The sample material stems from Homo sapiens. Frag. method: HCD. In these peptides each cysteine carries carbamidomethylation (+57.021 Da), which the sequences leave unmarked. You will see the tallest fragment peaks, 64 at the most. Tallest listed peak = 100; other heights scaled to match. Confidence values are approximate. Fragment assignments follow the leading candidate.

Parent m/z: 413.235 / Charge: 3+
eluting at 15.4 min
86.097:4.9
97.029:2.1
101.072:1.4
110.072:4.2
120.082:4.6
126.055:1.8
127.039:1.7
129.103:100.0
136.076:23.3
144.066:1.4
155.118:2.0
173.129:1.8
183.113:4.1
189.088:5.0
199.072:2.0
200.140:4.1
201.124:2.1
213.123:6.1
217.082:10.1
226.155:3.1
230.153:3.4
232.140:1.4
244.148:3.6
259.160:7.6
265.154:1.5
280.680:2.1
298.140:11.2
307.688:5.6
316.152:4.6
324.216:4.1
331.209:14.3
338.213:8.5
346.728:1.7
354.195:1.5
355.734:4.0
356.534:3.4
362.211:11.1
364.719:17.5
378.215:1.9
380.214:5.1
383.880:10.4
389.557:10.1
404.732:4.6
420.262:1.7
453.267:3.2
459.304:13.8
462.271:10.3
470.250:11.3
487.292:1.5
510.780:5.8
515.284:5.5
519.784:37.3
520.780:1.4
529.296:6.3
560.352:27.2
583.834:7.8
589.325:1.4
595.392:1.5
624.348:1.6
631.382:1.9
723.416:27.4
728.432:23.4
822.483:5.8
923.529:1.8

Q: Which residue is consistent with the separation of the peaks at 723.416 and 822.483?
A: The two peaks differ by 99.067; this matches valine (V), residue mass 99.068.

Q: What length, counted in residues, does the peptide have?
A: Number of residues: 11.

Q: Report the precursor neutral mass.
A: 1236.683 Da, which is the difference m/z − 1.00728 multiplied by 3.

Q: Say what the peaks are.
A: 331.209 is y3 +GRV, 459.304 is y4 +K, 230.153 is y4²⁺, 560.352 is y5 +T, 280.680 is y5²⁺, 723.416 is y6 +Y, 362.211 is y6²⁺, 822.483 is y7 +V, 923.529 is y8 +T, 462.271 is y8²⁺, 519.784 is y9²⁺ +D, 583.834 is y10²⁺ +K, 389.557 is y10³⁺, 200.140 is b2 +AK, 515.284 is b5 +DTV, 453.267 is y8-H2O²⁺, 510.780 is y9-H2O²⁺, 183.113 is b2-NH3, 298.140 is b3-NH3, 173.129 is internal TV-CO, 189.088 is internal DT-CO, 199.072 is internal DT-H2O, 201.124 is internal TV, 217.082 is internal DT, 316.152 is internal DTV, 136.076 is Y immonium

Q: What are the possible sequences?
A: AKDTVYTKGRV (prob. 0.99)